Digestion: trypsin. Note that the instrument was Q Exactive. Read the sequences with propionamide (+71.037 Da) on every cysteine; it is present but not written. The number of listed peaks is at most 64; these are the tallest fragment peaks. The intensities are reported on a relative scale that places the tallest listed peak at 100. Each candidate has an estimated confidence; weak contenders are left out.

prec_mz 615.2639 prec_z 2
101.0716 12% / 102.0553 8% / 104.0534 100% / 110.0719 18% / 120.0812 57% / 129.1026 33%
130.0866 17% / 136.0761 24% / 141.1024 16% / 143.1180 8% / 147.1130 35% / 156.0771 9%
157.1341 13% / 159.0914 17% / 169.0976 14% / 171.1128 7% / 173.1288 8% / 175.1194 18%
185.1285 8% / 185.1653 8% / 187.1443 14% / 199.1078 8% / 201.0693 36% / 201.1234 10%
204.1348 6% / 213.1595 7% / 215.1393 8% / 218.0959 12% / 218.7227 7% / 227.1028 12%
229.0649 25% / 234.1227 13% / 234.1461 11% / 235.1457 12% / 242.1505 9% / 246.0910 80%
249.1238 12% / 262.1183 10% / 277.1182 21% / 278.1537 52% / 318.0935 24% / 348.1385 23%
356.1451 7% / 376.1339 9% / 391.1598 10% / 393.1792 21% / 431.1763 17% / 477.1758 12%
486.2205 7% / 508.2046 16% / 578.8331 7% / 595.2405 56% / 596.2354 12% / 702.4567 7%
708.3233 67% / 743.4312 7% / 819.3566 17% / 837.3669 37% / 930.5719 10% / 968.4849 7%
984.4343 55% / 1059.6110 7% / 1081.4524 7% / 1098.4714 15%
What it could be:
- MNFELSDDMK 99%
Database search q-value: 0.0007
Measured neutral mass: 1228.513 Da
Residues the ladder does not order: none
Peak assignments:
immonium M 104.0534
b2 246.0910
y6 708.3233
immonium F 120.0812
y5 595.2405
y8 984.4343
y2 278.1537
y7 837.3669
y1 147.1130
y1-H2O 129.1026
b2-NH3 229.0649
internal SDD 318.0935
y3 393.1792
internal FE 277.1182
internal LSDD 431.1763
y1-NH3 130.0866
y7-H2O 819.3566
y4 508.2046
y9 1098.4714
internal NF-CO 234.1227
a2 218.0959
internal FE-CO 249.1238
internal LS 201.1234
internal NFE 391.1598
internal NF 262.1183
b3-NH3 376.1339
immonium E 102.0553
internal LS-CO 173.1288
y9-NH3 1081.4524